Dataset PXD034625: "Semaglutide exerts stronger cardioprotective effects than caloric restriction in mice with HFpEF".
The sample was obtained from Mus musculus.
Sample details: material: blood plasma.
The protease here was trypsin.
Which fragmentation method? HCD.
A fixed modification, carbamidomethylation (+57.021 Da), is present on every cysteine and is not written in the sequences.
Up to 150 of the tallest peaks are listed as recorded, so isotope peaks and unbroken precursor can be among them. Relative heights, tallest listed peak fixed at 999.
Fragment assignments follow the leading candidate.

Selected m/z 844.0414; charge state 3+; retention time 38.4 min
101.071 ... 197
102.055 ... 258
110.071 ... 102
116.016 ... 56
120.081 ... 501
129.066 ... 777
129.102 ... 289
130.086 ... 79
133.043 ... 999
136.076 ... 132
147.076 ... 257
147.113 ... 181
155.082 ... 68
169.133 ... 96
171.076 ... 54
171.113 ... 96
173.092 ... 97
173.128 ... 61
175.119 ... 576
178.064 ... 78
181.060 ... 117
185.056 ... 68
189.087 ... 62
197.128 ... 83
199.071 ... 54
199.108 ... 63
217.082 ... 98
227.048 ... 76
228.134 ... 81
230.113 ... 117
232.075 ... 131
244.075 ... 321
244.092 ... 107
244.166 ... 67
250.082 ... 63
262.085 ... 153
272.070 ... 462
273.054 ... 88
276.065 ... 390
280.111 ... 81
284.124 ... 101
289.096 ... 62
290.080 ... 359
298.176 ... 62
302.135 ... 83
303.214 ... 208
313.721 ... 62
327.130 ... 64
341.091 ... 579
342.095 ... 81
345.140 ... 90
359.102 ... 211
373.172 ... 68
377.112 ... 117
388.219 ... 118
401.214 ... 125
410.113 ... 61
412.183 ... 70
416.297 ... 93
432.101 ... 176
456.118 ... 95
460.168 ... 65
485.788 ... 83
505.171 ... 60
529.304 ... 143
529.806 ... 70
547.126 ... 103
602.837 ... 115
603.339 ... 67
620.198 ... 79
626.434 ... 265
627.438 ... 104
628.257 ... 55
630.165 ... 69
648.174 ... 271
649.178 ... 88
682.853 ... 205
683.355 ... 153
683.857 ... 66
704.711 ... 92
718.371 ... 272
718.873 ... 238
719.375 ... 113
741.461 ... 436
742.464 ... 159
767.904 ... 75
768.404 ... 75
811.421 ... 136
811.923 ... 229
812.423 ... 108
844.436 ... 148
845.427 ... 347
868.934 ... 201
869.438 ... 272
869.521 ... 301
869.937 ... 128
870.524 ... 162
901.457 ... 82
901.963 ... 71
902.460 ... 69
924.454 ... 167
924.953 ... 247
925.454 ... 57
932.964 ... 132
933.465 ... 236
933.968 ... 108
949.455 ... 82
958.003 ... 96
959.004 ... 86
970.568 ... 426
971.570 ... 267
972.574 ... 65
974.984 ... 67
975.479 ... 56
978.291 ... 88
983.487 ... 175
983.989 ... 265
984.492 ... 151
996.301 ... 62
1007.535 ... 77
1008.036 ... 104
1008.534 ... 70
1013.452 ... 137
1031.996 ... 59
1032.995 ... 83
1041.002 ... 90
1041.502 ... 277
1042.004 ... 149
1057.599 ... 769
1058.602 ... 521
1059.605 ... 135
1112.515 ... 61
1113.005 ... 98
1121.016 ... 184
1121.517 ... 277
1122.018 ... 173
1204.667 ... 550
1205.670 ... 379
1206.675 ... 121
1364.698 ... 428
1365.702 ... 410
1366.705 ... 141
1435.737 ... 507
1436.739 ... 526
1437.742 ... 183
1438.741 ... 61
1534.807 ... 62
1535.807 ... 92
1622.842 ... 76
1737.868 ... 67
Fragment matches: 175.119 [y1 +R]; 303.214 [y2 +K]; 416.297 [y3 +L]; 626.434 [y5 +PL]; 313.721 [y5^2+]; 741.461 [y6 +S[Formyl]]; 869.521 [y7 +Q]; 970.568 [y8 +T]; 485.788 [y8^2+]; 1057.599 [y9 +S]; 529.304 [y9^2+]; 1204.667 [y10 +F]; 602.837 [y10^2+]; 1364.698 [y11 +C]; 682.853 [y11^2+]; 1435.737 [y12 +A]; 718.371 [y12^2+]; 1534.807 [y13 +V]; 767.904 [y13^2+]; 811.421 [y14^2+ +S]; 868.934 [y15^2+ +D]; 932.964 [y16^2+ +Q]; 983.487 [y17^2+ +T]; 1041.002 [y18^2+ +D]; 1121.016 [y19^2+ +C]; 290.080 [b2 +EC]; 996.301 [b8]; 924.454 [y16-NH3^2+]; 974.984 [y17-NH3^2+]; 1031.996 [y18-H2O^2+]; 272.070 [b2-H2O]; 432.101 [b3-H2O]; 547.126 [b4-H2O]; 648.174 [b5-H2O]; 978.291 [b8-H2O]; 102.055 [a1]; 262.085 [a2]; 171.076 [int(ST-H2O)]; 171.113 [int(VA)]; 189.087 [int(ST)]; 199.071 [int(DT-H2O)]; 217.082 [int(DT)]; 230.113 [int(TQ)]; 232.075 [int(AC)]; 244.092 [int(QD)]; 276.065 [int(CD)]; 284.124 [int(DSV-H2O)]; 302.135 [int(DSV)]; 327.130 [int(DTQ-H2O)]; 345.140 [int(DTQ)]; 359.102 [int(CDT-H2O)]; 373.172 [int(DSVA)]; 377.112 [int(CDT)]; 460.168 [int(DTQD)]; 505.171 [int(CDTQ)]; 101.071 [immonium Q]; 120.081 [immonium F]; 133.043 [immonium C(cam)]; 529.806 [y9^2+ M+1]; 603.339 [y10^2+ M+1]; 627.438 [y5 M+1]; 649.178 [b5-H2O M+1]; 683.355 [y11^2+ M+1]; 683.857 [y11^2+ M+2]; 718.873 [y12^2+ M+1]; 719.375 [y12^2+ M+2]; 742.464 [y6 M+1]; 768.404 [y13^2+ M+1]; 811.923 [y14^2+ M+1]; 812.423 [y14^2+ M+2]; 869.438 [y15^2+ M+1]; 869.937 [y15^2+ M+2]; 870.524 [y7 M+1]; 924.953 [y16-NH3^2+ M+1]; 925.454 [y16-NH3^2+ M+2]; 933.465 [y16^2+ M+1]; 933.968 [y16^2+ M+2]; 971.570 [y8 M+1]; 972.574 [y8 M+2]; 975.479 [y17-NH3^2+ M+1]; 983.989 [y17^2+ M+1]; 984.492 [y17^2+ M+2]; 1058.602 [y9 M+1]; 1059.605 [y9 M+2]; 1121.517 [y19^2+ M+1]; 1122.018 [y19^2+ M+2]; 1205.670 [y10 M+1]; 1206.675 [y10 M+2]; 1365.702 [y11 M+1]; 1366.705 [y11 M+2]; 1436.739 [y12 M+1]; 1437.742 [y12 M+2]; 1438.741 [y12 M+3]; 1535.807 [y13 M+1]
Top hit: ECCDTQDSVACFSTQS[Formyl]PLLKR [90%]
Modified residues: formylation on S16
Monoisotopic mass: 2529.0934 Da
Mass error: +3.5 ppm
Bond coverage: 18 of 20
Protein match: Vitamin D-binding protein (Gc, P21614)
Location: 374-394
Taxon: Mus musculus
Neutral mass: 2529.102 Da
Order taken from the database: E1-C2, P17-L18